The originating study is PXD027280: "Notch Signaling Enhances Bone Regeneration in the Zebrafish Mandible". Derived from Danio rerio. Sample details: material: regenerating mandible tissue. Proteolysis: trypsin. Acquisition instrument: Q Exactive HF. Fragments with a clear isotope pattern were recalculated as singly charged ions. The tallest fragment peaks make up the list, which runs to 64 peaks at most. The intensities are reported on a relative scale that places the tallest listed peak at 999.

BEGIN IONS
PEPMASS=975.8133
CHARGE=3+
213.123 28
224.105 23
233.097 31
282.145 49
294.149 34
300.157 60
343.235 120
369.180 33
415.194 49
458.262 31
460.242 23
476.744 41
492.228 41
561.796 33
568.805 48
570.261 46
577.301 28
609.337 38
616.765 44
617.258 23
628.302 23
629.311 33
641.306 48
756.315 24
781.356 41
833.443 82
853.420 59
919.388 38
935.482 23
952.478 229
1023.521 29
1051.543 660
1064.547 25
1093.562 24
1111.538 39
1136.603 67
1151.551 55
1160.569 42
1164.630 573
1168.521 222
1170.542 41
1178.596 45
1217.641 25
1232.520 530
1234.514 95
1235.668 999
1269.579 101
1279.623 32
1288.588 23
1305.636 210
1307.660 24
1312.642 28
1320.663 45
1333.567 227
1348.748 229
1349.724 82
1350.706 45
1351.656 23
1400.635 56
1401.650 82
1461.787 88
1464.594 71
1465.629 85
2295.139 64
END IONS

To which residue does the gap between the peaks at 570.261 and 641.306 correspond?
Peak-to-peak difference 71.045; matches alanine (A), residue mass 71.037.

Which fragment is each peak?
MT internal at 233.097, y2 at 294.149, b9 2+ at 476.744, y4 at 570.261, y5-CH4SO at 577.301, b6 at 609.337, y10 2+ at 616.765, y5 at 641.306, y7 at 919.388, b9 at 952.478, b10 at 1051.543, b11 at 1164.630, y10-CH4SO at 1168.521, b22 2+ at 1178.596, y10 at 1232.520, b12 at 1235.668, b24-H2O 2+ at 1307.660, y11 at 1333.567, b13 at 1348.748, y12 at 1464.594

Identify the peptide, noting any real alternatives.
ALSSHLEDVVLALLMTPSEYDAFEM(ox)K
Reliability: 99%
Competing matches: -

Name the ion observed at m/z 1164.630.
For m/z 1164.630, the assignment is b11: the first 11 residues (ALSSHLEDVVL), charge 1+.